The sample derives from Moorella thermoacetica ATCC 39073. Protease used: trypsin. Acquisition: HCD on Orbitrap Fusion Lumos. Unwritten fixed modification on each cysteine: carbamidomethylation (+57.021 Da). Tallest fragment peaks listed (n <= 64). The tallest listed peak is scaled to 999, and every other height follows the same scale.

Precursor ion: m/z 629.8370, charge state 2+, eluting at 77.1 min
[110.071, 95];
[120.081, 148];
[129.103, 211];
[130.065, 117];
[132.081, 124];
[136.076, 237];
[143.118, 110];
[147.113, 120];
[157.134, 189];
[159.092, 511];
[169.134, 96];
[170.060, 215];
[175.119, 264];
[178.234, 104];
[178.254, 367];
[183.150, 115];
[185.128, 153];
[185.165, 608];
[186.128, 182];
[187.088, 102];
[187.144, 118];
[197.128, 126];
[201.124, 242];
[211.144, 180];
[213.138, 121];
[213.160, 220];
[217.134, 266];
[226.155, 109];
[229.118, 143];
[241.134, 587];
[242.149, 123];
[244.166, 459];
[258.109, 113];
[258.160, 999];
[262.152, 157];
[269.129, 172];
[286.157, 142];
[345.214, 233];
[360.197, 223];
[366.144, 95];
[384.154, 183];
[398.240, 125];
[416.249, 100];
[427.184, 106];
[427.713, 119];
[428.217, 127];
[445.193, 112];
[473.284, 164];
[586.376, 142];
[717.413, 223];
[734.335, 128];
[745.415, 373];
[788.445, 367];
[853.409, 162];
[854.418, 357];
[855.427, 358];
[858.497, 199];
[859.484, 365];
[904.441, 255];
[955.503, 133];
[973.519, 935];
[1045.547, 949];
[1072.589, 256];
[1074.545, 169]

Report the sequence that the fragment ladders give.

Taking the precursor at m/z 629.8370 with its charge of 2+, we get a neutral mass of 1257.659 Da.

y ions read from the C-terminal end; the starting point is water plus a proton (19.018):
y1 147.113: +128.095 = K
y2 244.166: +97.053 = P
y3 345.214: +101.048 = T
y4 416.249: +71.035 = A
y 745.415: +329.166 = a stretch that the mass alone does not identify
y 858.497: +113.082 = L/I
y 973.519: +115.022 = D
y 1072.589: +99.070 = V
The last y ion falls 186.08 short of MH+, which corresponds to W

So far the sequence reads WVDL[329.166 Da]ATPK, with masses in place of the unread parts. Mass does not tell L from I, so L stands for either.

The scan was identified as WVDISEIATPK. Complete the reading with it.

329.166: SEI, 329.159 by calculation
Peptide mass: 1257.661 Da (calculated).

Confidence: almost certain
Labelled peaks:
m/z 129.10: y1-H2O
m/z 147.11: y1
m/z 159.09: imm. W
m/z 226.16: y2-H2O
m/z 244.17: y2
m/z 258.16: a2
m/z 286.16: b2
m/z 345.21: y3
m/z 398.24: y4-H2O
m/z 416.25: y4
m/z 445.19: int DISE
m/z 745.42: y7
m/z 858.50: y8
m/z 955.50: y9-H2O
m/z 973.52: y9
m/z 1072.59: y10
Looks chimeric with: LVGEAAMLLGAGR, charge 2, m/z 629.35; its peaks: y1 175.12, b2 213.16, y4 360.20, y5 473.28, y7 717.41, y8 788.45, y9 859.48, y11 1045.55